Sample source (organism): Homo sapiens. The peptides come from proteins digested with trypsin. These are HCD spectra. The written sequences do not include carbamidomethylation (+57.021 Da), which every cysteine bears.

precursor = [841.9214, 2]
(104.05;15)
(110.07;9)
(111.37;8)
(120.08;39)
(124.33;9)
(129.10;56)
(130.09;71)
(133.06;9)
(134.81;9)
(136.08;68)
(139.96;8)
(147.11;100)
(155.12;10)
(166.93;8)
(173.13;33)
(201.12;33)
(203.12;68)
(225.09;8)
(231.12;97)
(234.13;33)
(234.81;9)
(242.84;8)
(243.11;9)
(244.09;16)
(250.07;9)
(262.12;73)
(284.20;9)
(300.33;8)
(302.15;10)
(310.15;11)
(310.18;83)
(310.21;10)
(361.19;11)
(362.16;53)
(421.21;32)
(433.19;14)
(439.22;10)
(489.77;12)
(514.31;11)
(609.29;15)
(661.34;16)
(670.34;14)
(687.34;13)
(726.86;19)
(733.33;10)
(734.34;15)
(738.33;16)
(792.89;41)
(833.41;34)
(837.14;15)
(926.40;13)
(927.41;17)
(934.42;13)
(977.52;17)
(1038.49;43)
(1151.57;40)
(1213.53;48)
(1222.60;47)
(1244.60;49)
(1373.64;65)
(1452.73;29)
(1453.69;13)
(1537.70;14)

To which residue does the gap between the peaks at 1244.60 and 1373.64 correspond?
They sit 129.04 apart, and that matches glutamate (E) (residue mass 129.04).

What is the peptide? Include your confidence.
VMMVALGRSPSDEYK
Certainty: firm

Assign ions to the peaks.
y1 = 147.11; b2 = 231.12; y2 = 310.18; y1-NH3 = 130.09; a2 = 203.12; Imm-Y = 136.08; b13 = 1373.64; y1-H2O = 129.10; b3 = 362.16; b12 = 1244.60; y11 = 1222.60; y9 = 1038.49; y10 = 1151.57; parent-NH3^2 = 833.41; y3-H2O = 421.21; y13 = 1452.73; y13^2 = 726.86; y12^2 = 661.34; y6 = 738.33; Imm-M = 104.05; b13^2 = 687.34; y3 = 439.22; int. MVA = 302.15; int. VAL = 284.20

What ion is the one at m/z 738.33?
Identity of m/z 738.33: y6 - the last 6 residues (PSDEYK), charge 1+.

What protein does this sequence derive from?
mRNA turnover protein 4 homolog (MRTO4, Q9UKD2), residues 72 to 86.

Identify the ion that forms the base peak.
You are looking at y1 at m/z 147.11, which corresponds to the last residue (K), charge 1+.